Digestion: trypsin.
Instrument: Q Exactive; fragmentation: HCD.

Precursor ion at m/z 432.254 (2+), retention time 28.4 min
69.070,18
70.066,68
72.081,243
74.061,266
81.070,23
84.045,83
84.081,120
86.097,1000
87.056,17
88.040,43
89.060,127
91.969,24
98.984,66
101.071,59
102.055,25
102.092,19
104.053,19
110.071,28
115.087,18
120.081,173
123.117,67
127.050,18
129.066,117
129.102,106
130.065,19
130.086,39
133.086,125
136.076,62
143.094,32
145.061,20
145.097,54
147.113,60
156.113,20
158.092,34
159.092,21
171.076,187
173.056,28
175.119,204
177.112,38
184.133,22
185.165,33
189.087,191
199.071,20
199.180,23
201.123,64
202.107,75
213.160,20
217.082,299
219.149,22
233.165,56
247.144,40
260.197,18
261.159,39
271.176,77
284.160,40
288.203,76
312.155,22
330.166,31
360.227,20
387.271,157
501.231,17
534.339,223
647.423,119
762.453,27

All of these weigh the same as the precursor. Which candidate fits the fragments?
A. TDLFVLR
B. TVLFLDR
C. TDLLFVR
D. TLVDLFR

Candidate A.

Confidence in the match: 99%
Assigned peaks: {"immonium L/I": 86.097, "b2": 217.082, "a1": 74.061, "immonium V": 72.081, "y4": 534.339, "y1": 175.119, "a2": 189.087, "immonium F": 120.081, "y3": 387.271, "y5": 647.423, "y2-NH3": 271.176, "y2": 288.203, "LF-CO internal": 233.165, "immonium D": 88.040, "FV internal": 247.144, "LF internal": 261.159, "y1-NH3": 158.092, "VL-CO internal": 185.165, "b3": 330.166, "y6": 762.453, "FV-CO internal": 219.149, "b3-H2O": 312.155, "VL internal": 213.160, "b2-H2O": 199.071, "LFV internal": 360.227}